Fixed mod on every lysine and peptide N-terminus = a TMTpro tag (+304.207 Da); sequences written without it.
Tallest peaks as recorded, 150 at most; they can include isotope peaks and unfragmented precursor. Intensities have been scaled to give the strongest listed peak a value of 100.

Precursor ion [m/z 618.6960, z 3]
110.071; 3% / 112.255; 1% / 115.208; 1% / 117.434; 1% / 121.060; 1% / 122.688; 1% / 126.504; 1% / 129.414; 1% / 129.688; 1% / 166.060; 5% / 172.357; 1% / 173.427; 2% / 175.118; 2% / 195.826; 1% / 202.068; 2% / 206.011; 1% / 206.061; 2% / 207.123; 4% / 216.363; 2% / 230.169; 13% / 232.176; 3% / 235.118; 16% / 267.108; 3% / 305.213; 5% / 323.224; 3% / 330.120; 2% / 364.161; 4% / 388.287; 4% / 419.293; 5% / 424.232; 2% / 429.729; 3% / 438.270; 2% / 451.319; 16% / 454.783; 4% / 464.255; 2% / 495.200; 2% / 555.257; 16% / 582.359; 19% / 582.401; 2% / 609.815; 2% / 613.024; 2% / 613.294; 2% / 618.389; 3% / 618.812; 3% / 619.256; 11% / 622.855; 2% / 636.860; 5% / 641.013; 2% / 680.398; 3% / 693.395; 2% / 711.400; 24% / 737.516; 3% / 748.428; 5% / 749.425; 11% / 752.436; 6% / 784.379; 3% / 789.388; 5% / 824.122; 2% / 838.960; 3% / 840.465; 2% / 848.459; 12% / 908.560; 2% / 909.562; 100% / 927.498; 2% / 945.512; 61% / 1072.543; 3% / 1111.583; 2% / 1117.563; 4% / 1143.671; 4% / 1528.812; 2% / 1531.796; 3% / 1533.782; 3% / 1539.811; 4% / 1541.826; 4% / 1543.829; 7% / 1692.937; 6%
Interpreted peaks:
451.319,y_1
582.359,y_2
711.400,y_3
848.459,y_4
945.512,y_5
1117.563,y_7
737.516,b_1
909.562,b_3
1143.671,b_5
636.860,b_6^2+
693.395,y_3-H2O
927.498,y_5-H2O
464.255,y_5-H2O^2+
613.024,parent-NH3^3+
207.123,PH-CO internal
235.118,PH internal
267.108,HE internal
364.161,PHE internal
495.200,PHEM internal
110.071,immonium H
305.213,whole tag
ID: KGDPHEMK [0.99]
Modifications: only the fixed ones | Theoretical neutral mass: 1853.0651 Da | Precursor mass error: +0.6 ppm | Matched intensity: 61% | Bonds covered: 6 of 7 | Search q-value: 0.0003 | Source protein: NADH dehydrogenase [ubiquinone] 1 alpha subcomplex subunit 10, mitochondrial (Ndufa10, Q99LC3) | Location: 221-228 | Organism: Mus musculus | Neutral mass: 1853.066 Da | Residues the ladder does not order: G2-D3

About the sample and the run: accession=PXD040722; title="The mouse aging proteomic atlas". organism=Mus musculus. Sample conditions: strain: C57BL/6J; genotype: wild type; mixed in run: ages 6, 15, 24 and 30 months. The peptides come from proteins digested with trypsin. MS/MS acquired on Orbitrap Fusion Lumos.